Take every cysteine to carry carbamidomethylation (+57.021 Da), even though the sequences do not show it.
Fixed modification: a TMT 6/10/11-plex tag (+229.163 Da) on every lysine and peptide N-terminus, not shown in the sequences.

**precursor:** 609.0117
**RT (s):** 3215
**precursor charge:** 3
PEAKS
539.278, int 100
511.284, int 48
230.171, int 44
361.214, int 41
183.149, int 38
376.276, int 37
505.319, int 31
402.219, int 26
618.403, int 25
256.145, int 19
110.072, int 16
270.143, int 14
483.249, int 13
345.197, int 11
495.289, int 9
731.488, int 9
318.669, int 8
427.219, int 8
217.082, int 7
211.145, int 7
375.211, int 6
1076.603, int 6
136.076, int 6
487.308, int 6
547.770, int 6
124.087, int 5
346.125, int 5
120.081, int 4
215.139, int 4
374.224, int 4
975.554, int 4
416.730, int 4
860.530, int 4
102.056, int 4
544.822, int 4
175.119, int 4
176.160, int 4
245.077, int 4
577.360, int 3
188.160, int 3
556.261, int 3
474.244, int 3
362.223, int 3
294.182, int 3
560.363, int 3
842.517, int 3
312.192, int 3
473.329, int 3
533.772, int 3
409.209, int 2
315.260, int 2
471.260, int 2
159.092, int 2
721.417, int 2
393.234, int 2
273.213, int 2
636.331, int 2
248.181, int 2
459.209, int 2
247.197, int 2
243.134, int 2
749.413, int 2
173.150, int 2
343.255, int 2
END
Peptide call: DGHPITDELLEK, probability 99%
Elemental formula: C75[13C]8H135N17[15N]2O26; Monoisotopic mass: 1824.0035 Da; Precursor error: +5.4 ppm; Matched intensity: 79%; Bonds covered: 11 of 11; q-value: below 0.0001; From protein: Neurolysin, mitochondrial (Nln, Q91YP2); Location: 551-562; Organism: Mus musculus; Precursor neutral mass: 1824.013 Da
Annotation: [(539.278, "b3"), (511.284, "a3"), (230.171, "intact tag"), (183.149, "internal PI-CO"), (376.276, "y1"), (505.319, "y2"), (402.219, "b2"), (618.403, "y3"), (110.072, "H immonium"), (270.143, "b3²⁺"), (483.249, "b7²⁺"), (345.197, "b1"), (731.488, "y4"), (318.669, "b4²⁺"), (427.219, "internal PITD"), (217.082, "internal TD"), (211.145, "internal PI"), (375.211, "b5²⁺"), (1076.603, "y7"), (487.308, "y2-H2O"), (547.770, "b8²⁺"), (346.125, "internal TDE"), (215.139, "internal IT"), (374.224, "a2"), (975.554, "y6"), (416.730, "b6-H2O²⁺"), (860.530, "y5"), (102.056, "E immonium"), (245.077, "internal DE"), (556.261, "internal PITDE"), (474.244, "b7-H2O²⁺"), (294.182, "internal PIT-H2O"), (842.517, "y5-H2O"), (312.192, "internal PIT"), (721.417, "a5"), (636.331, "b4"), (459.209, "internal ITDE"), (243.134, "internal EL"), (749.413, "b5")]

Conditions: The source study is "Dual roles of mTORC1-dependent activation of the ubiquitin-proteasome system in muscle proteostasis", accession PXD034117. Taxonomy: Mus musculus. Sample details: material: skeletal muscle. Protein cleavage by trypsin. The instrument used was Q Exactive HF.